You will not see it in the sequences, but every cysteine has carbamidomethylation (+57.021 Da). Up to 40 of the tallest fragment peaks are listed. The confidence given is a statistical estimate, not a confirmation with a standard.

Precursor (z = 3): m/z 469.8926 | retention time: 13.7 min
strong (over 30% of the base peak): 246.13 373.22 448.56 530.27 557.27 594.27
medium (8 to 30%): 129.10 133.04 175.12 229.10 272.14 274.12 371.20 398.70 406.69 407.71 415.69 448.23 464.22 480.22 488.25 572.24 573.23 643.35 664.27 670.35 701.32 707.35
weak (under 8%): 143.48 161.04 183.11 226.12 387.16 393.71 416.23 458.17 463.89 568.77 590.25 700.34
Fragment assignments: 175.12 is y1 +R, 480.22 is y4 +AM[Oxidation]S, 594.27 is y5 +N, 707.35 is y6 +I, 568.77 is y10(2+), 272.14 is b2 +RN[Deamidated], 387.16 is b3 +D, 573.23 is b5 +AD, 701.32 is b6 +K, 407.71 is b7(2+) +I, 416.23 is y4-64, 530.27 is y5-64, 643.35 is y6-64, 398.70 is b7-18(2+), 448.56 is precursor-64(3+), 463.89 is precursor-18(3+), 464.22 is precursor-17(3+)
Putative IDs:
* RN[Deamidated]DADKINAM[Oxidation]SR: 0.90
Mods: deamidation on N2 and oxidation on M10 | Calculated monoisotopic mass: 1406.6572 Da | Matched intensity: 37% | Protein match: Condensin complex subunit capg-1 (capg-1, G5EFJ4) | Protein positions: 518-529

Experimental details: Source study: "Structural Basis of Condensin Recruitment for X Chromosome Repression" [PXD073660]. Sampled organism(s): Caenorhabditis elegans. The study asks how the C. elegans dosage compensation condensin IDC is recruited to the X chromosomes and identifies SDC-3 as an adaptor binding the DPY-27 elbow. Purified recombinant condensin IDC subcomplexes and SDC-3 fragments were cross-linked with BS3 and analysed by cross-linking mass spectrometry to support cryo-EM structural modelling. The sample was digested using trypsin. Analysis was carried out on Orbitrap Ascend.